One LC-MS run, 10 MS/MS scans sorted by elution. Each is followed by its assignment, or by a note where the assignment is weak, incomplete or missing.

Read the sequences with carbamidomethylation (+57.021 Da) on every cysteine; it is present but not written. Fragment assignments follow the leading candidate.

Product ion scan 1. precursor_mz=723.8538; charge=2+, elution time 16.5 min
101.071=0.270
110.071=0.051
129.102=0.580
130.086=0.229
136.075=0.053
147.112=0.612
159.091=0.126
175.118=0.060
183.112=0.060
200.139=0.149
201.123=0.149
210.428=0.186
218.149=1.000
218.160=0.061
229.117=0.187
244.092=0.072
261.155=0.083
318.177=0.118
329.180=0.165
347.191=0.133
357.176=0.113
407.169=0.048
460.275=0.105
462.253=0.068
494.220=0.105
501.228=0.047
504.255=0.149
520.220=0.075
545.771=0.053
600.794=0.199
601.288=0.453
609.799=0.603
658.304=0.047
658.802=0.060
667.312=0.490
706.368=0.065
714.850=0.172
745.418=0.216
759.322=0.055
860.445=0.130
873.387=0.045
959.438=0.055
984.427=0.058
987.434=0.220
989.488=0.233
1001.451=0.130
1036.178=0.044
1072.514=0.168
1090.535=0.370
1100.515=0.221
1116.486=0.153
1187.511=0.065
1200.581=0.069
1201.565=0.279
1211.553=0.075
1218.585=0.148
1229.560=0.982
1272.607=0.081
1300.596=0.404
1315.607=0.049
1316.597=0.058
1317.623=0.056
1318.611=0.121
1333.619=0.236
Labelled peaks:
147.112	y1 +K
218.149	y2 +A
347.191	y3 +E
460.275	y4 +L
745.418	y6 +RE
860.445	y7 +D
989.488	y8 +E
1090.535	y9 +T
545.771	y9++
1218.585	y10 +Q
609.799	y10++
1333.619	y11 +D
667.312	y11++
229.117	b2 +ID
357.176	b3 +Q
987.434	b8
494.220	b8++
1100.515	b9 +L
1229.560	b10 +E
1300.596	b11 +A
129.102	y1-H2O
130.086	y1-NH3
200.139	y2-H2O
1072.514	y9-H2O
1200.581	y10-H2O
1201.565	y10-NH3
600.794	y10-H2O++
601.288	y10-NH3++
1315.607	y11-H2O
1316.597	y11-NH3
658.304	y11-H2O++
658.802	y11-NH3++
1211.553	b10-H2O
201.123	a2
329.180	a3
959.438	a8
1272.607	a11
714.850	parent-H2O++
244.092	internal DQ
101.071	imm Q
Best hit: IDQTEDRELEAK - probable
Mass error: -4.7 ppm | Protein: Tropomyosin-1-like (LOC116306804, A0A6P8J419) | Order not fixed by the main ion series: R7-E8

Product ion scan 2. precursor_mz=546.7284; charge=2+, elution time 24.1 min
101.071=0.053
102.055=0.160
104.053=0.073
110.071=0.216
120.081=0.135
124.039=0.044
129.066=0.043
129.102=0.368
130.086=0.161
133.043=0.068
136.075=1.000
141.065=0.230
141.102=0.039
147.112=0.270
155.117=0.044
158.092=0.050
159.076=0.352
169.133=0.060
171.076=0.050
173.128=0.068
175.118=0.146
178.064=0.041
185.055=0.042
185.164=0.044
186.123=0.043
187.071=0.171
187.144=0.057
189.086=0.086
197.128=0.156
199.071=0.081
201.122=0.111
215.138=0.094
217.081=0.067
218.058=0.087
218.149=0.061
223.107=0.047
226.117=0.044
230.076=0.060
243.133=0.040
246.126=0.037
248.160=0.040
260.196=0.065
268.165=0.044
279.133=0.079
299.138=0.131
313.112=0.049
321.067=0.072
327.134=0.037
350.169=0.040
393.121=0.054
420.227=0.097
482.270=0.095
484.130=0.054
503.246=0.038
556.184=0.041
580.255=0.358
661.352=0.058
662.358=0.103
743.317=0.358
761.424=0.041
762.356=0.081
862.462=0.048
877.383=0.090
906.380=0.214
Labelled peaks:
147.112	y1 +K
260.196	y2 +I
420.227	y3 +C
580.255	y4 +C
743.317	y5 +Y
906.380	y6 +Y
187.071	b2 +GE
129.102	y1-H2O
130.086	y1-NH3
159.076	a2
299.138	internal YY-CO
321.067	internal CC
327.134	internal YY
484.130	internal YCC
102.055	imm E
133.043	imm C(cam)
136.075	imm Y
Best hit: GEYYCCIK - confident
Mass error: +0.6 ppm | Protein: Uncharacterized protein LOC116305849 (LOC116305849, A0A6P8J0I3) | Order not fixed by the main ion series: G1-E2

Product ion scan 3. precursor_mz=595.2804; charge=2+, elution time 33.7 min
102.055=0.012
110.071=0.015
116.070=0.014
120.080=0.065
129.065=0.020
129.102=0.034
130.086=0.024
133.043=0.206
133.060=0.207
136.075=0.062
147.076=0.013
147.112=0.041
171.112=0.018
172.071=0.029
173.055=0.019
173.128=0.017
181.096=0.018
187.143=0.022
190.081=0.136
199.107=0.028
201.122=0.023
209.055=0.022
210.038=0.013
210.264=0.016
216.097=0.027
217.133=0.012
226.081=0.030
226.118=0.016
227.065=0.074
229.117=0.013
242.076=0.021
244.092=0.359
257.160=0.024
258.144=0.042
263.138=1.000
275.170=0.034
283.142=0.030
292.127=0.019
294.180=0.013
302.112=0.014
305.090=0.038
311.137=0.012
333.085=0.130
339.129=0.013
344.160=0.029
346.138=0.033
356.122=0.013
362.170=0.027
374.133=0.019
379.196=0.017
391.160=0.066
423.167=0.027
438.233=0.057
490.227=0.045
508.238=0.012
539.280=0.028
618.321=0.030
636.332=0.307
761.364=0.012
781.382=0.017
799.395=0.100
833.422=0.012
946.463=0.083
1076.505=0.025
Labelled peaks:
147.112	y1 +K
275.170	y2 +Q
438.233	y3 +Y
539.280	y4 +T
636.332	y5 +P
799.395	y6 +Y
946.463	y7 +F
244.092	b2 +DQ
391.160	b3 +F
129.102	y1-H2O
130.086	y1-NH3
257.160	y2-H2O
258.144	y2-NH3
618.321	y5-H2O
781.382	y6-H2O
226.081	b2-H2O
227.065	b2-NH3
374.133	b3-NH3
216.097	a2
344.160	internal YPT-H2O
362.170	internal YPT
490.227	internal PTYQ
120.080	imm F
136.075	imm Y
Best hit: DQFYPTYQK - confident
Mass error: +0.9 ppm | Protein: Gamma-interferon-inducible lysosomal thiol reductase-like (LOC116299510, A0A6P8IA42) | Order not fixed by the main ion series: D1-Q2

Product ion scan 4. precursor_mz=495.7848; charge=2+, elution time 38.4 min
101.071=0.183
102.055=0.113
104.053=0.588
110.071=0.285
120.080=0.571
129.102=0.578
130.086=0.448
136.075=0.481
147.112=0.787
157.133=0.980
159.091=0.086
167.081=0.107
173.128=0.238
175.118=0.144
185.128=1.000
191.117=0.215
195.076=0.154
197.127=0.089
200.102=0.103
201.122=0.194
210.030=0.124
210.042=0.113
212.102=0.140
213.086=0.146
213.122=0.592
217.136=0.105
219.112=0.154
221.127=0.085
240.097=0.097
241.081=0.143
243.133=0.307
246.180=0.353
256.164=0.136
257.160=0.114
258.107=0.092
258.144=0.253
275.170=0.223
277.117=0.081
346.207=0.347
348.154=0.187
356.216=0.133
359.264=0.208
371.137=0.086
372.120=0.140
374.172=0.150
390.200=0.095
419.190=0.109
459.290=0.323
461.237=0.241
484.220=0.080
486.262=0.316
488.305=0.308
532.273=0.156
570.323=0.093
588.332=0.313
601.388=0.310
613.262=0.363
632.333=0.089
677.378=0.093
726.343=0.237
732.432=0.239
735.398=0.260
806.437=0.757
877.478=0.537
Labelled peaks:
147.112	y1 +K
275.170	y2 +Q
346.207	y3 +A
459.290	y4 +L
588.332	y5 +E
735.398	y6 +F
806.437	y7 +A
877.478	y8 +A
185.128	b2 +LA
256.164	b3 +A
532.273	b5 +FE
129.102	y1-H2O
130.086	y1-NH3
257.160	y2-H2O
258.144	y2-NH3
570.323	y5-H2O
157.133	a2
191.117	internal AF-CO
200.102	internal AQ
219.112	internal AF
243.133	internal EL
277.117	internal FE
348.154	internal AFE
390.200	internal FEL
419.190	internal AAFE
461.237	internal AFEL
101.071	imm Q
102.055	imm E
120.080	imm F
Best hit: LAAFELAQK - confident
Mass error: +0.5 ppm | Protein: Stress-induced-phosphoprotein 1 (LOC116296946, A0A6P8I070) | Order not fixed by the main ion series: none
Apparently also in the isolation window: QEMLEIVK (2+, m/z 495.27): y2 246.180, b2 258.107, y3 359.264, y4 488.305, y5 601.388, y6 732.432

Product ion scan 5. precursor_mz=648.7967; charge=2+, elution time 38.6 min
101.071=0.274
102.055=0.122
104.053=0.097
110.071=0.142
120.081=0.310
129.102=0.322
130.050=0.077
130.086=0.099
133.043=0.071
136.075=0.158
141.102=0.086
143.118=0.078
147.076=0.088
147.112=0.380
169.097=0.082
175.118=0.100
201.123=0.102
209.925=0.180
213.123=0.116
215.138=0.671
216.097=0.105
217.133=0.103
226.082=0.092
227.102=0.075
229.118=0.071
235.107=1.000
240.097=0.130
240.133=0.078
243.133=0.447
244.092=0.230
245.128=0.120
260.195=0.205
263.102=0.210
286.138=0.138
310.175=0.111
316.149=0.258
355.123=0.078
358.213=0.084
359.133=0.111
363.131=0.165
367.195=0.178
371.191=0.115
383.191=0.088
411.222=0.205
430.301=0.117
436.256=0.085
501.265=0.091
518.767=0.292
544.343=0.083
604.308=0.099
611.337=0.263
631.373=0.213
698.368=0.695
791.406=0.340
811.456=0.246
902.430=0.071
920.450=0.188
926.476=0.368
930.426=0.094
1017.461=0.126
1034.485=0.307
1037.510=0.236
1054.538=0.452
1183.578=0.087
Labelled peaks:
147.112	y1 +K
260.195	y2 +L
430.301	y4 +GI
544.343	y5 +N
631.373	y6 +S
791.406	y7 +C
920.450	y8 +E
1034.485	y9 +N
263.102	b2 +DF
129.102	y1-H2O
130.086	y1-NH3
902.430	y8-H2O
1017.461	y9-NH3
359.133	b3-H2O
235.107	a2
102.055	imm E
120.081	imm F
133.043	imm C(cam)
Best hit: DFNECSNGILK - confident
Mass error: -2.1 ppm | Protein: Uncharacterized protein LOC116306668 (LOC116306668, A0A6P8IYL8) | Order not fixed by the main ion series: D1-F2, G8-I9

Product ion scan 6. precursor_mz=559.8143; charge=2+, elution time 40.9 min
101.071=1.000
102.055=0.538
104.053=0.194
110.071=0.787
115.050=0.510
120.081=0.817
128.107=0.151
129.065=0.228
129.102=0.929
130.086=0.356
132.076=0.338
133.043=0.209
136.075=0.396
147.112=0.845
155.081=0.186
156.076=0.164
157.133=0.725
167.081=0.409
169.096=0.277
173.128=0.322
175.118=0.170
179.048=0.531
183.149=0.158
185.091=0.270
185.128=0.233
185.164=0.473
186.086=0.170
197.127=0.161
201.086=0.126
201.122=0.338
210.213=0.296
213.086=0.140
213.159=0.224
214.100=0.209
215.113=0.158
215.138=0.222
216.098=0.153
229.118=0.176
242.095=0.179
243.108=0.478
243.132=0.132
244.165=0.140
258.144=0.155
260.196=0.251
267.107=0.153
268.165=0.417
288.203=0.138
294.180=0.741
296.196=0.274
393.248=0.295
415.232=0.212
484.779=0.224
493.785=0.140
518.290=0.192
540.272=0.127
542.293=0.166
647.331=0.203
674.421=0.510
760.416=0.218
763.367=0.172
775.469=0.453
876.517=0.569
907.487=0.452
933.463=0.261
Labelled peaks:
147.112	y1 +K
294.180	y2 +F
393.248	y3 +V
674.421	y6 +LPA
775.469	y7 +T
876.517	y8 +T
115.050	b2 +GG
243.108	b3 +Q
129.102	y1-H2O
130.086	y1-NH3
493.785	y9-H2O++
540.272	b6-H2O
215.113	a3
268.165	internal PAV
415.232	internal PAVF
101.071	imm Q
120.081	imm F
Best hit: GGQTTLPAVFK - confident
Mass error: +0.8 ppm | Protein: 60S ribosomal protein L4-like (LOC116300912, A0A6P8IGA8) | Order not fixed by the main ion series: L6-A8

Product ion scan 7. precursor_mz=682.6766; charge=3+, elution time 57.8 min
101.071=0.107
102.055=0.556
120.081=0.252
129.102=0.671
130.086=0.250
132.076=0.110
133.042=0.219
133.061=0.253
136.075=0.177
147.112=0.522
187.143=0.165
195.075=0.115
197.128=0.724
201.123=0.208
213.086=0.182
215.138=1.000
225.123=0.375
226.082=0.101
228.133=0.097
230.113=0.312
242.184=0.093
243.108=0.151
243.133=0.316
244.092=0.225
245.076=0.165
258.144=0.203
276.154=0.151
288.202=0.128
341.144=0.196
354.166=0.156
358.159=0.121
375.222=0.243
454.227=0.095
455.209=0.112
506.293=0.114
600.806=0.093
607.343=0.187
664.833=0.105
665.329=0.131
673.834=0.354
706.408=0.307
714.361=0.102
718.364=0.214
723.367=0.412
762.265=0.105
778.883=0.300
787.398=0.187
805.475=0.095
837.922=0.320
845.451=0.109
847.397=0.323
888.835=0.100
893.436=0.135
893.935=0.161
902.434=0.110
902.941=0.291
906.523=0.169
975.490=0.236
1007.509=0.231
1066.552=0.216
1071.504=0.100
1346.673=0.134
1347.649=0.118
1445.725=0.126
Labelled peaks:
147.112	y1 +K
276.154	y2 +E
375.222	y3 +V
718.364	y6 +DLD
847.397	y7 +E
975.490	y8 +K
1346.673	y11 +EEL
673.834	y11++
1445.725	y12 +V
723.367	y12++
787.398	y13++ +Q
837.922	y14++ +T
902.434	y15++ +E
243.133	b2 +EL
1071.504	b9
664.833	b11++ +KE
778.883	b13++ +DL
129.102	y1-H2O
130.086	y1-NH3
258.144	y2-H2O
600.806	y10-NH3++
665.329	y11-NH3++
714.361	y12-H2O++
893.436	y15-H2O++
893.935	y15-NH3++
225.123	b2-H2O
354.166	b3-H2O
455.209	b4-H2O
102.055	a1
215.138	a2
228.133	internal QV
230.113	internal TQ
242.184	internal LK
245.076	internal ED
358.159	internal VEE
101.071	imm Q
Best hit: ELETQVEELKEDLDVEK - confident
Mass error: +1.3 ppm | Protein: Myosin-10-like (LOC116307794, A0A6P8J216) | Order not fixed by the main ion series: E1-L2, E7-L9, D12-L13

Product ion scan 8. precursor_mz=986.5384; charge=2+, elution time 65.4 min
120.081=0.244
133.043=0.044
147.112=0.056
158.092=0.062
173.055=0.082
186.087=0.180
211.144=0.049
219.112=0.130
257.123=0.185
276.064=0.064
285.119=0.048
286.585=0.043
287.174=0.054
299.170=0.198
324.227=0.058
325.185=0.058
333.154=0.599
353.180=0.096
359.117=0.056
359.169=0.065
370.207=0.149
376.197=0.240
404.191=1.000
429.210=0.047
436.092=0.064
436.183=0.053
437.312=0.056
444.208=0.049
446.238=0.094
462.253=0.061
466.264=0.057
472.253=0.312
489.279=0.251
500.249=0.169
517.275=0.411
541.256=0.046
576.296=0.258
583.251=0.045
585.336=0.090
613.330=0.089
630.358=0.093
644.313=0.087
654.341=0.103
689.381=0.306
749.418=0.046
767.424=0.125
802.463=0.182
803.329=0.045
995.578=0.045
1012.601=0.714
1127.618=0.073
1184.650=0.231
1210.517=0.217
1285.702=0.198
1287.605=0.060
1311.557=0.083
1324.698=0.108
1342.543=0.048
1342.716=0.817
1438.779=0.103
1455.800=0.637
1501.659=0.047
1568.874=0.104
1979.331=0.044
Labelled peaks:
147.112	y1 +K
462.253	y4 +SEV
576.296	y5 +N
689.381	y6 +L
802.463	y7 +I
1012.601	y9 +PI
1127.618	y10 +D
1184.650	y11 +G
1285.702	y12 +T
1342.716	y13 +G
1455.800	y14 +I
1568.874	y15 +I
219.112	b2 +FA
333.154	b3 +N
404.191	b4 +A
517.275	b5 +I
630.358	b6 +I
995.578	y9-NH3
1324.698	y13-H2O
1438.779	y14-NH3
500.249	b5-NH3
613.330	b6-NH3
376.197	a4
489.279	a5
158.092	internal AN-CO
173.055	internal GD
186.087	internal AN
211.144	internal PI
257.123	internal ANA
299.170	internal NAI
324.227	internal PII
370.207	internal ANAI
437.312	internal PIIL
444.208	internal LNSE
120.081	imm F
Best hit: FANAIIGTGDPIILNSEVK - confident
Mass error: -2.8 ppm | Protein: Fumarylacetoacetate hydrolase domain-containing protein 2-like (LOC116302201, A0A6P8IKK9) | Order not fixed by the main ion series: F1-A2, P11-I12, S16-V18

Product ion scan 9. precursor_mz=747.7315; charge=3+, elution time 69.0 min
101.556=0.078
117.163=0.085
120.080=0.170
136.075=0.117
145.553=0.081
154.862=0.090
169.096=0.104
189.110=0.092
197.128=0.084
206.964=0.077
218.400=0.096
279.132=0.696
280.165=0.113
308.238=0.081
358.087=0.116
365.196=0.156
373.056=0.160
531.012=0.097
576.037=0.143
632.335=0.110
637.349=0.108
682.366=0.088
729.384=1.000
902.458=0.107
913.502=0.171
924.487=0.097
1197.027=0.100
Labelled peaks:
632.335	y5
729.384	y6 +P
365.196	y6++
913.502	y8 +AL
902.458	b9
637.349	internal PLPSLE
136.075	imm Y
Best hit: YTGPVSSPLPSLEALPQDTLR - possible

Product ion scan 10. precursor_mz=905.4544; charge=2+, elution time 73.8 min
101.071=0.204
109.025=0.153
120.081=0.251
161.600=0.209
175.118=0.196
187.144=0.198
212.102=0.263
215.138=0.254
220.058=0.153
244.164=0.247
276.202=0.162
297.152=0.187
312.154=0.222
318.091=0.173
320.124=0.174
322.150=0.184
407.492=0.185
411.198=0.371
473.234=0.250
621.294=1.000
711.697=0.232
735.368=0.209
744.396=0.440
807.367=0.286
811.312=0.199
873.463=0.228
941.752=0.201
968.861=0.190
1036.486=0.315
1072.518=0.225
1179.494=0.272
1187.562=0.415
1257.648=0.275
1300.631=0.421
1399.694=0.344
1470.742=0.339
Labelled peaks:
1072.518	y9
1187.562	y10 +D
1300.631	y11 +L
1399.694	y12 +V
1470.742	y13 +A
212.102	b2 +NP
411.198	b4 +QA
322.150	b3-H2O
297.152	internal PQA
101.071	imm Q
120.081	imm F
Best hit: NPQAVLDVLNFYDSSK - probable
Mass error: -0.1 ppm | Protein: non-specific serine/threonine protein kinase (LOC116290823, A0A6P8HDN0) | Order not fixed by the main ion series: N1-P2, V8-K16

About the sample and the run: The sample comes from Actinia fragacea. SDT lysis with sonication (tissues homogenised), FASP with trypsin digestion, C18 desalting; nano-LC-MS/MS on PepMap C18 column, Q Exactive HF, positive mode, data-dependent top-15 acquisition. Experimental condition: extract: SDT buffer protein extract, trypsin digest. Digestion enzyme: trypsin. Tandem mass spectra were obtained on Q Exactive HF.